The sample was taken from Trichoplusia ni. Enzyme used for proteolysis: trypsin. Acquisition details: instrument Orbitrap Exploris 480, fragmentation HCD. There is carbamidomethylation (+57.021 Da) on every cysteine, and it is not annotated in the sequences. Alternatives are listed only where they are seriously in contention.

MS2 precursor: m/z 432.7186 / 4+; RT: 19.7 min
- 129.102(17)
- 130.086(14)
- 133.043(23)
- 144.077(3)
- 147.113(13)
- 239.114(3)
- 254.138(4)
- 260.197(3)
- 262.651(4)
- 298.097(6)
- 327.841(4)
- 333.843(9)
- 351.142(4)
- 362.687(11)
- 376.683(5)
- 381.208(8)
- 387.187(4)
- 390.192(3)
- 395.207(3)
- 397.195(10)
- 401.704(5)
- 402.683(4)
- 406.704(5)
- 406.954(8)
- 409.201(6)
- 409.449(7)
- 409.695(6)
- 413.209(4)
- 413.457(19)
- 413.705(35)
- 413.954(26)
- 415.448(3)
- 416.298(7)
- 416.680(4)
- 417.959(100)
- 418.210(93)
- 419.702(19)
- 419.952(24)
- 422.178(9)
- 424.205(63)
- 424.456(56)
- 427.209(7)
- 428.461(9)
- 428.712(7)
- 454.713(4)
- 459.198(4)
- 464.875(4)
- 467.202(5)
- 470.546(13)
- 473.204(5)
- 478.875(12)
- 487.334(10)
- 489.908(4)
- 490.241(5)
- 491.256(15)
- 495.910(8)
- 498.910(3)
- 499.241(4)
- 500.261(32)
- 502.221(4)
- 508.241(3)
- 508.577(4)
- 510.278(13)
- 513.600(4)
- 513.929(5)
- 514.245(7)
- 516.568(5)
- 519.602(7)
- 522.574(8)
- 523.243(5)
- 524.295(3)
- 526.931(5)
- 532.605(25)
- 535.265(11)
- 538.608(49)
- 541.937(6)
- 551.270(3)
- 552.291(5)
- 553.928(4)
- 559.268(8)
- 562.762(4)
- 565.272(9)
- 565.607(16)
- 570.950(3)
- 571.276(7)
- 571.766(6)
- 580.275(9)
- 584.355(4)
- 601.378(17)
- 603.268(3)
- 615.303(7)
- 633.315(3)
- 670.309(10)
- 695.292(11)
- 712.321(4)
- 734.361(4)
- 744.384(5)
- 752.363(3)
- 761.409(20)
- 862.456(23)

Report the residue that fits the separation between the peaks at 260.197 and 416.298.
That is a gap of 156.101, so it matches arginine (R) (residue mass 156.101).

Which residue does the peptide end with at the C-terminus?
It is lysine (K).

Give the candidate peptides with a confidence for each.
NGGRALCHTCNARIK
Confidence: firm, 99%

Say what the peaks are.
* 147.113 = y1
* 260.197 = y2
* 416.298 = y3
* 487.334 = y4
* 601.378 = y5
* 761.409 = y6
* 381.208 = y6++
* 862.456 = y7
* 500.261 = y8++
* 333.843 = y8+++
* 580.275 = y9++
* 387.187 = y9+++
* 519.602 = y13+++
* 538.608 = y14+++
* 129.102 = y1-H2O
* 130.086 = y1-NH3
* 584.355 = y5-NH3
* 744.384 = y6-NH3
* 491.256 = y8-H2O++
* 571.276 = y9-H2O++
* 571.766 = y9-NH3++
* 552.291 = b6-NH3
* 712.321 = b7-NH3
* 144.077 = a2
* 428.461 = prec-NH3++++
* 502.221 = internal CNAR
* 133.043 = imm(C(cam))
* 428.712 = prec-NH3++++ iso1